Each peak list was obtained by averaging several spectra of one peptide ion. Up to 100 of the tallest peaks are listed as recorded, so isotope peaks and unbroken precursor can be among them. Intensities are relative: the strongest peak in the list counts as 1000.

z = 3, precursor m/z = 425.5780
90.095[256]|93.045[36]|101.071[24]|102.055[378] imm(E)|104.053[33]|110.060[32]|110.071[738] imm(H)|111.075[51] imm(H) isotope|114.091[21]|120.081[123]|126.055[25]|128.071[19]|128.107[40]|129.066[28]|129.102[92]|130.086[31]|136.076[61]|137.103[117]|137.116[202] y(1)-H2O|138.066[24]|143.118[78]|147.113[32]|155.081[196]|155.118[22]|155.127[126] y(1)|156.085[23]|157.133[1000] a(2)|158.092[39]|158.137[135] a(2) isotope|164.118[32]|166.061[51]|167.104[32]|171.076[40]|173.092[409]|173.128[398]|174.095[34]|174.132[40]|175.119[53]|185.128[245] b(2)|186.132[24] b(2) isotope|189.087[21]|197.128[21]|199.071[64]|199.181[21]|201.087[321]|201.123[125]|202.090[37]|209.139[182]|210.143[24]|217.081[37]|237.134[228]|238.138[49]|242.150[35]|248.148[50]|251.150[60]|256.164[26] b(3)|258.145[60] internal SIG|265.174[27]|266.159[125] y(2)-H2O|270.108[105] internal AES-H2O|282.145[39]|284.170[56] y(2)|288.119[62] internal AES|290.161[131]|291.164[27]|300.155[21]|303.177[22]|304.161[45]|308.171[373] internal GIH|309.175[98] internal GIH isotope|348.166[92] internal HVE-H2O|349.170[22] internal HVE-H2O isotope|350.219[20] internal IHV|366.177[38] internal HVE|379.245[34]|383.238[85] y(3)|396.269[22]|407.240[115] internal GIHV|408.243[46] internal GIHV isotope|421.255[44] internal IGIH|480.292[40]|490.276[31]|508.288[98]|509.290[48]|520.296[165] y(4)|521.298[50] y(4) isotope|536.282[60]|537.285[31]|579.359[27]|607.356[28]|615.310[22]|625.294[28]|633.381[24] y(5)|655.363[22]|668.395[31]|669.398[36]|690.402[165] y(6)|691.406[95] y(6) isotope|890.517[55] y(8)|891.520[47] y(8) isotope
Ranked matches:
1. AIAESIGIHVEK[Label:13C(6)15N(2)]	very strong, 99%
Molecular formula: C50[13C]6H95N13[15N]2O18 | Monoisotopic mass: 1273.7122 Da | Protein: Lysine--tRNA ligase (lysS, P0A8N3) | Location: 353-364 | Species: Escherichia coli

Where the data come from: Sample origin: Escherichia coli. Fragmentation = HCD.